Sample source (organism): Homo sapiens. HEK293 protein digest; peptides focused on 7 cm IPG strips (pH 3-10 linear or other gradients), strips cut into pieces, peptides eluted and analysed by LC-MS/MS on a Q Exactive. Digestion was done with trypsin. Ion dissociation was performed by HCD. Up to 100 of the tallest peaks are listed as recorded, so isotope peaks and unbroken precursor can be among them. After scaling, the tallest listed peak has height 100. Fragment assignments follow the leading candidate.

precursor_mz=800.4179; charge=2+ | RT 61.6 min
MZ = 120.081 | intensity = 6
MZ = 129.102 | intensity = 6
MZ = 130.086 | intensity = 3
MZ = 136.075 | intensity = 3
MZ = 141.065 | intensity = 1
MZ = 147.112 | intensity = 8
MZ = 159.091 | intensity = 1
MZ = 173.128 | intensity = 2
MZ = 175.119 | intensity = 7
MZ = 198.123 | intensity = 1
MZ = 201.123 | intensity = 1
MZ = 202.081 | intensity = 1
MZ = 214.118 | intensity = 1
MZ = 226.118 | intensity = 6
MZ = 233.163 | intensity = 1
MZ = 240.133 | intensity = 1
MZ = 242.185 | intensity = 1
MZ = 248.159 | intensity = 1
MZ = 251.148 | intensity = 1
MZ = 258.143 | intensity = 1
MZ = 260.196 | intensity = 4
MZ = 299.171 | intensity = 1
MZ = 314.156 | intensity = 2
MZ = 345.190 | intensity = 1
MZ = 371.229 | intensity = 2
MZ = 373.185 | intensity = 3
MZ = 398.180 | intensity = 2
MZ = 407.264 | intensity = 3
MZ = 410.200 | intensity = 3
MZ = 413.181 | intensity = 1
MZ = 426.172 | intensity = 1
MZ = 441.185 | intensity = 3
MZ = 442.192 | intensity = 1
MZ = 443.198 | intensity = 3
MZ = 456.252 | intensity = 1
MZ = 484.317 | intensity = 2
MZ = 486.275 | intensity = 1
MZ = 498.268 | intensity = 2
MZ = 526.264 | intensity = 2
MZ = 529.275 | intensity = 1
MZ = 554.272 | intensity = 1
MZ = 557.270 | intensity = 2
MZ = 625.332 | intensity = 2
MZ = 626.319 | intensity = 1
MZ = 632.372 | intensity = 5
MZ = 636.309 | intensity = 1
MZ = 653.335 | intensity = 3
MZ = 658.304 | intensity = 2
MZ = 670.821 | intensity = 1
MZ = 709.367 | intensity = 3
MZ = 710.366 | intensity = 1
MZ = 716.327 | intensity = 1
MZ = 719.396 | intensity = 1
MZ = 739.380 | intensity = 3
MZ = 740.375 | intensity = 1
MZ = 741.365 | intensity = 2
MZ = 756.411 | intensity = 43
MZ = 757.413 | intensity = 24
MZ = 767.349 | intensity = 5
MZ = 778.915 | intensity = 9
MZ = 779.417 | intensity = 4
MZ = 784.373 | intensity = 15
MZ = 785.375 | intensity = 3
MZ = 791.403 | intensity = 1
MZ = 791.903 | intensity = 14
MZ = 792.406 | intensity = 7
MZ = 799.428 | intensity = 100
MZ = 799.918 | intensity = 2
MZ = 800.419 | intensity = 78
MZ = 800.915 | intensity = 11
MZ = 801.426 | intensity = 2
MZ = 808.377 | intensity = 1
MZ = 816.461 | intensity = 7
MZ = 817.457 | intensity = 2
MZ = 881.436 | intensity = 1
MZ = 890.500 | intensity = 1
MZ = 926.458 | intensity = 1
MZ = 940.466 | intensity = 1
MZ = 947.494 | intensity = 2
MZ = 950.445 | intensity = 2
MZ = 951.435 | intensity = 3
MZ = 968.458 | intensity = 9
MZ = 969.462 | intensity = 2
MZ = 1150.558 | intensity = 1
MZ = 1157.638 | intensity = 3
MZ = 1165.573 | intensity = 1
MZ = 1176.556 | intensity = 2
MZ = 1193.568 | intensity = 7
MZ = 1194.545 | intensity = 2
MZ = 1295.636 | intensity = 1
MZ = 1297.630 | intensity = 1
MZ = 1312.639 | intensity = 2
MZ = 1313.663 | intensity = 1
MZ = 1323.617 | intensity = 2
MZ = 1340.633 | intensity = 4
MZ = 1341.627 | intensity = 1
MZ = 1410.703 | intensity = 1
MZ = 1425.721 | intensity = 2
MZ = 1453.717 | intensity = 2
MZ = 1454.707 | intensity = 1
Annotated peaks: {"147.112": "y1", "260.196": "y2", "407.264": "y3", "632.372": "y5", "816.461": "y7", "947.494": "y8", "1157.638": "y10", "314.156": "b2", "443.198": "b3", "653.335": "b5", "784.373": "b6", "881.436": "b7", "968.458": "b8", "1193.568": "b10", "1340.633": "b11", "670.821": "b11(2+)", "1453.717": "b12", "129.102": "y1-H2O", "130.086": "y1-NH3", "242.185": "y2-H2O", "426.172": "b3-NH3", "636.309": "b5-NH3", "767.349": "b6-NH3", "950.445": "b8-H2O", "951.435": "b8-NH3", "1323.617": "b11-NH3", "940.466": "a8", "1165.573": "a10", "1312.639": "a11", "1425.721": "a12", "791.403": "prec-H2O(2+)", "791.903": "prec-NH3(2+)", "800.419": "prec(2+)", "198.123": "int(PQ-CO)", "226.118": "int(PQ)", "373.185": "int(PQF)", "410.200": "int(PSPQ)", "413.181": "int(MPSP)", "526.264": "int(PLMPS)", "557.270": "int(PSPQF)", "120.081": "Imm-F", "785.375": "b6+i", "792.406": "prec-NH3(2+)+i", "800.915": "prec(2+)+i", "817.457": "y7+i", "969.462": "b8+i", "1341.627": "b11+i"}
ID: [+43.0058]-NREPLMPSPQFIK (very strong, 99%)
Mods: carbamylation on the N-terminus
Molecular formula: C71H114N20O20S
Calculated monoisotopic mass: 1598.8239 Da
From protein: Mitochondrial import receptor subunit TOM70 (TOMM70, O94826)
Location: 246-258
Protein's organism: Homo sapiens
Order not shown by the fragments: N1-R2, P4-L5, P9-Q10